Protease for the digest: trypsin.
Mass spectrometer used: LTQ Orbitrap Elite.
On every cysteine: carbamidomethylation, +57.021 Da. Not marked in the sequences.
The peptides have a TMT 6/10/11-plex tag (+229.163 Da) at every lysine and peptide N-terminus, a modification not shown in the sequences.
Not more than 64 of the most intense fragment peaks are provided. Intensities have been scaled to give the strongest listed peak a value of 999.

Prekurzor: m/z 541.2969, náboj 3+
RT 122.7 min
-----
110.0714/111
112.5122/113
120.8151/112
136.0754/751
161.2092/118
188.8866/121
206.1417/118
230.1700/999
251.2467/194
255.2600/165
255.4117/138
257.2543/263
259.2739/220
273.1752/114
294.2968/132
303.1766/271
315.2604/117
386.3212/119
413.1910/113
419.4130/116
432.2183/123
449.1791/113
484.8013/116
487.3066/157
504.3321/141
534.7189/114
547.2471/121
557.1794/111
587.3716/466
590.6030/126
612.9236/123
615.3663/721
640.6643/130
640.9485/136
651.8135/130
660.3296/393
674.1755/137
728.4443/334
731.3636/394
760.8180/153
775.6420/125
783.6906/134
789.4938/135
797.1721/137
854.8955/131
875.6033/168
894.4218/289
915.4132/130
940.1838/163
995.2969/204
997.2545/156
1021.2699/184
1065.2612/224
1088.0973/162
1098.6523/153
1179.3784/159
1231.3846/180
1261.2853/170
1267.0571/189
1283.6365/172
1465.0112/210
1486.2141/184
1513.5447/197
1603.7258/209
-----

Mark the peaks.
y2+ 303.18
y3+ 432.22
y4+ 547.25
y5+ 660.33
y6+ 731.36
y7+ 894.42
b3+ 487.31
b4+ 615.37
b5+ 728.44
a1+ 315.26
a4+ 587.37
immonium Y 136.08
tag ion 230.17

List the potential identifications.
LSGQLYAIDEQR
Estimated confidence: very high, 99%